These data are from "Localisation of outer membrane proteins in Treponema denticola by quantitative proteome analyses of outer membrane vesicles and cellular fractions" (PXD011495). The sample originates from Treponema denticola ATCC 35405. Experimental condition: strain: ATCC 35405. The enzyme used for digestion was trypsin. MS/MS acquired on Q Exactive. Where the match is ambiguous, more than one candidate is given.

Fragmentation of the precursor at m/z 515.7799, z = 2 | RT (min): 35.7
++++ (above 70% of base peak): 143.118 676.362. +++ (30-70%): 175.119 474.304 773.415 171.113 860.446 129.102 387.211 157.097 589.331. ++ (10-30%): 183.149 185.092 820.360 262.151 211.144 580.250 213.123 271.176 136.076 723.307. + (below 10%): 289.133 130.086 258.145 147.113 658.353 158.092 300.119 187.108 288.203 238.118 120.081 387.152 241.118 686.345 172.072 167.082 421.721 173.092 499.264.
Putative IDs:
1. AVSPSDSVIR (99%)
Modified residues: none
Calculated mass: 1029.5455 Da
Error: -0.2 ppm
Matched intensity: 74%
Backbone bonds with an ion: 7 of 9
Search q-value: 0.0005
Stretches of unproven order: A1-V2, S7-V8
Ions assigned: 143.118 a(2), 157.097 int SP-CO, 158.092 y(1)-NH3, 167.082 int SP-H2O, 171.113 b(2), 175.119 y(1), 185.092 int SP, 187.108 int VS, 258.145 b(3), 271.176 y(2)-NH3, 288.203 y(2), 300.119 int PSD, 387.152 int SPSD, 387.211 y(7)++, 421.721 y(8)-H2O++, 474.304 y(4), 589.331 y(5), 658.353 y(6)-H2O, 676.362 y(6), 773.415 y(7), 860.446 y(8)